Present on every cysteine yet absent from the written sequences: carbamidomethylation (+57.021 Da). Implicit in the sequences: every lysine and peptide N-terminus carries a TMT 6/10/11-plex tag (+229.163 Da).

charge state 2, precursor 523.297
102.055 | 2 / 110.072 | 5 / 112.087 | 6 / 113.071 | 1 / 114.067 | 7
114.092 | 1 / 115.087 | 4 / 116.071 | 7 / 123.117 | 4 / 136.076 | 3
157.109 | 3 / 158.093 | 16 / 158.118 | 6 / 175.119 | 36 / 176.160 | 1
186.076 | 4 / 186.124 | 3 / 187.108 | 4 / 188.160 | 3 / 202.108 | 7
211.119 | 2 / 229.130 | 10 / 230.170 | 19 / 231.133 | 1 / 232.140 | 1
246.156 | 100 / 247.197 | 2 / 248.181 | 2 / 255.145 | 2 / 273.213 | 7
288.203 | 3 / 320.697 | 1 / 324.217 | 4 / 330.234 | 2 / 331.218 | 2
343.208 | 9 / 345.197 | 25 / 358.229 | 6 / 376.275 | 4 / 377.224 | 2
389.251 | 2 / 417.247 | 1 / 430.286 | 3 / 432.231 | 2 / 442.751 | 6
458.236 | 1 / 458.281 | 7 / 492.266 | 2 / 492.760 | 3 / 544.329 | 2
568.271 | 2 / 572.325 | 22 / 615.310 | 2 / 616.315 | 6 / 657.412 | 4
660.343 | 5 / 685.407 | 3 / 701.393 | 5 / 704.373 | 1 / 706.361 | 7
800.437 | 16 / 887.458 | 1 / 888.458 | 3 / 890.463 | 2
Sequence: DLNIDAR
Reliability: 98%
Modifications: only the fixed ones
Molecular formula: C41[13C]4H77N12[15N]O15
Monoisotopic mass: 1044.5767 Da
Explained intensity: 63%
Protein match: WD repeat-containing protein 81 (Wdr81, Q5ND34)
Protein positions: 37-43
Precursor neutral mass: 1044.579 Da
Residues whose order the peaks leave open: none
What each peak is: 175.12 -> y1; 246.16 -> y2; 701.39 -> y6; 345.20 -> b1; 458.28 -> b2; 572.33 -> b3; 685.41 -> b4; 800.44 -> b5; 157.11 -> y1-18; 158.09 -> y1-17; 229.13 -> y2-17; 430.29 -> a2; 544.33 -> a3; 657.41 -> a4; 112.09 -> R-17 immonium; 230.17 -> intact tag

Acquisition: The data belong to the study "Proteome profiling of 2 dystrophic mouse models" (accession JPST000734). This sample is of Mus musculus origin. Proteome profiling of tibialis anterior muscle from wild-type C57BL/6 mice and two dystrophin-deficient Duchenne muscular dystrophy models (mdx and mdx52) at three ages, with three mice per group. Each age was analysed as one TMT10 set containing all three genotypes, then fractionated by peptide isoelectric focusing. The sample: strain: C57BL/6 background; material: tibialis anterior muscle; health: mixed: healthy and Duchenne muscular dystrophy models; time: 80 weeks of age; multiplexed genotypes: wild type, mdx, mdx52 (3 mice each); fraction: IEF fraction 20. Enzymatic digestion was performed using trypsin. For these measurements the instrument was Q Exactive and fragmentation was done by HCD.